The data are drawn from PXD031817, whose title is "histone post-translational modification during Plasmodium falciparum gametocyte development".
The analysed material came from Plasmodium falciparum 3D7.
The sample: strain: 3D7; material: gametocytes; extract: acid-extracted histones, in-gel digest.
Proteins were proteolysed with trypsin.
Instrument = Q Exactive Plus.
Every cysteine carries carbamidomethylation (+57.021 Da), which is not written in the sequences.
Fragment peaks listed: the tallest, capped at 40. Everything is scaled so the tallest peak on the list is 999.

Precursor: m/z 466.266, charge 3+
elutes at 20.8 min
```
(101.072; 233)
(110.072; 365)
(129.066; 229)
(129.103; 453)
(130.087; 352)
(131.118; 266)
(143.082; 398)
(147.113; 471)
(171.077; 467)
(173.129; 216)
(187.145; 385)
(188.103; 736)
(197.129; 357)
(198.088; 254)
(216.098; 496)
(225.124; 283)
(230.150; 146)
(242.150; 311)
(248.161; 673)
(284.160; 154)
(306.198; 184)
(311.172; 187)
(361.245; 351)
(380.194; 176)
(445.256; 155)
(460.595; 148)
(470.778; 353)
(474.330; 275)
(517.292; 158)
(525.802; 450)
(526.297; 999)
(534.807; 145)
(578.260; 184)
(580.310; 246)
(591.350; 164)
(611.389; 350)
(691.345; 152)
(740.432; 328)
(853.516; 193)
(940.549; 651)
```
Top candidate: NTLQSLEHIITK
Confidence in the match: confident, 99%
Close rivals: nothing close
Mods: none; Intensity explained: 72%; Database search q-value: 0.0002; Protein match: Plasmodium RESA N-terminal domain-containing protein (PF3D7_1102500, Q8IIX5); Location: 554-565; Species: Plasmodium falciparum; Precursor neutral mass: 1395.776 Da
Annotated peaks:
147.113	y1
248.161	y2
361.245	y3
474.330	y4
611.389	y5
306.198	y5 2+
740.432	y6
853.516	y7
940.549	y8
470.778	y8 2+
534.807	y9 2+
591.350	y10 2+
216.098	b2
129.103	y1-H2O
130.087	y1-NH3
230.150	y2-H2O
525.802	y9-H2O 2+
526.297	y9-NH3 2+
198.088	b2-H2O
311.172	b3-H2O
188.103	a2
460.595	precursor-NH3 3+
242.150	internal-LQ
380.194	internal-LEH
101.072	Imm-Q
110.072	Imm-H